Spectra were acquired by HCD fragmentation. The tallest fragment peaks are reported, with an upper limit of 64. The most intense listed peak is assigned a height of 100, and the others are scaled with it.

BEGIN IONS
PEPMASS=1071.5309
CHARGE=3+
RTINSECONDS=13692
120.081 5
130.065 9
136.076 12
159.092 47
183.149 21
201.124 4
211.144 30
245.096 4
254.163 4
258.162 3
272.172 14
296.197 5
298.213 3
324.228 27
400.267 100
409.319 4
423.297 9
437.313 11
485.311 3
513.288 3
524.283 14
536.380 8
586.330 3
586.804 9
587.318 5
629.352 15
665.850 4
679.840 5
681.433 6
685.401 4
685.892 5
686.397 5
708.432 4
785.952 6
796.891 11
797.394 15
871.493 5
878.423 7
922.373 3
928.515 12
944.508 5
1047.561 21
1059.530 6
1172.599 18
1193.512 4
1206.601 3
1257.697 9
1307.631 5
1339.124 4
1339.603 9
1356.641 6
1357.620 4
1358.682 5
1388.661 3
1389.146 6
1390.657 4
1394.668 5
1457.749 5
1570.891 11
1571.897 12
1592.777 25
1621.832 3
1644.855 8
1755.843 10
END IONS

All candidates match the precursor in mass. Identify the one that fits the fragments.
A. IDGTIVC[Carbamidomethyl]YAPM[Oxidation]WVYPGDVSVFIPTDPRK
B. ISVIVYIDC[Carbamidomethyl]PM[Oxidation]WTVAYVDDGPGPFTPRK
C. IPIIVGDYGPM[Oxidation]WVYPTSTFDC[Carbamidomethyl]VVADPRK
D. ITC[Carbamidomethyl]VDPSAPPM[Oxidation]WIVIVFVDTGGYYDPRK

C
Ion types: b and y; matched: 2 for A, 3 for B, 22 for C and 1 for D.

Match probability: 95%
Annotated peaks:
mz,ion
120.081,F immonium
136.076,Y immonium
159.092,W immonium
183.149,a2
211.144,b2
245.096,int(PM[Oxidation])
254.163,int(PR)
324.228,b3
400.267,y3
409.319,a4
423.297,int(PIIV)
437.313,b4
536.380,b5
586.330,y5
685.401,y6
708.432,b7
796.891,y14 2+
797.394,y14 2+ M+1
871.493,b8
878.423,y15 2+
928.515,b9
944.508,y8
1059.530,y9
1172.599,b11
1206.601,y10
1307.631,y11
1358.682,b12
1394.668,y12
1457.749,b13
1592.777,y14
1755.843,y15